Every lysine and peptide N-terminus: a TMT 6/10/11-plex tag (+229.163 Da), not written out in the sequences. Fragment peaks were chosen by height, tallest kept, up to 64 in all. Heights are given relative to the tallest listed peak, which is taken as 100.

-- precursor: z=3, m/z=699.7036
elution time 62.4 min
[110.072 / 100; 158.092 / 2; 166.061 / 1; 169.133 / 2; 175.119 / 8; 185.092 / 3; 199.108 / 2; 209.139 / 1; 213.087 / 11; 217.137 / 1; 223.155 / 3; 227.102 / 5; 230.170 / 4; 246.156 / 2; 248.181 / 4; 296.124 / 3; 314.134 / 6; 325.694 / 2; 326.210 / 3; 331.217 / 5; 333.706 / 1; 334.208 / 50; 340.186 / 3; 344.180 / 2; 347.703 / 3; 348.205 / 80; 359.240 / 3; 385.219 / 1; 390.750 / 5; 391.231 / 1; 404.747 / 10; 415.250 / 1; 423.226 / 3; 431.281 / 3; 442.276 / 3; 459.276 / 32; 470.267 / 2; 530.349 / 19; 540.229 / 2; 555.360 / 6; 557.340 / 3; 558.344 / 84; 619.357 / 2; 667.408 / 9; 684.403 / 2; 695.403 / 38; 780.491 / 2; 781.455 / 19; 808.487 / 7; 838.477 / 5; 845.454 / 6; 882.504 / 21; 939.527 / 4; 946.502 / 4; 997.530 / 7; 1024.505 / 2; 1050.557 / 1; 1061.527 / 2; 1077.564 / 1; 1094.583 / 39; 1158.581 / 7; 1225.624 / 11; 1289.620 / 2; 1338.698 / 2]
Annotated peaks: y1 +R at 175.119 | y2 +A at 246.156 | y3 +L at 359.240 | y5 +IM[Oxidation] at 619.357 | y7 +PE at 845.454 | y7++ at 423.226 | y8 +T at 946.502 | y9 +D at 1061.527 | y10 +P at 1158.581 | y11 +M at 1289.620 | b1 +T at 331.217 | b2 +Q at 459.276 | b3 +V at 558.344 | b4 +H at 695.403 | b4++ at 348.205 | b5 +I at 808.487 | b5++ at 404.747 | b6 +M at 939.527 | b6++ at 470.267 | y1-NH3 at 158.092 | y4-CH4SO at 442.276 | y5-CH4SO at 555.360 | y6-CH4SO at 684.403 | y7-CH4SO at 781.455 | y7-CH4SO++ at 391.231 | y8-CH4SO at 882.504 | y9-CH4SO at 997.530 | y10-CH4SO at 1094.583 | y11-CH4SO at 1225.624 | y12-CH4SO at 1338.698 | a2 at 431.281 | a3 at 530.349 | a4 at 667.408 | a5 at 780.491 | int. PD-CO at 185.092 | int. TP at 199.108 | int. PD at 213.087 | int. PE at 227.102 | int. PDT-H2O at 296.124 | int. PDT at 314.134 | int. PEI at 340.186 | int. PDTPE at 540.229 | immonium H at 110.072 | tag ion at 230.170
Suggested sequence: TQVHIMPDTPEIM[Oxidation]LAR
ID confidence: 0.99
Other possibilities: -
Calculated mass: 2096.0961 Da
Mass error: -3.4 ppm
Explained intensity: 86%
Cleavages seen: 13 of 15
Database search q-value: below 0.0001
Protein's organism: Equus caballus
Order not shown by the fragments: P10-E11, I12-M13

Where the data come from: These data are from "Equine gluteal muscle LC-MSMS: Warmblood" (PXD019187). The sample was obtained from Equus caballus. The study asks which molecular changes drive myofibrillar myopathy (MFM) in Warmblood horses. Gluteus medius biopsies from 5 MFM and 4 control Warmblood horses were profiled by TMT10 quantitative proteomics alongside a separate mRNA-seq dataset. Enzyme used for proteolysis: trypsin. Instrument = Q Exactive HF.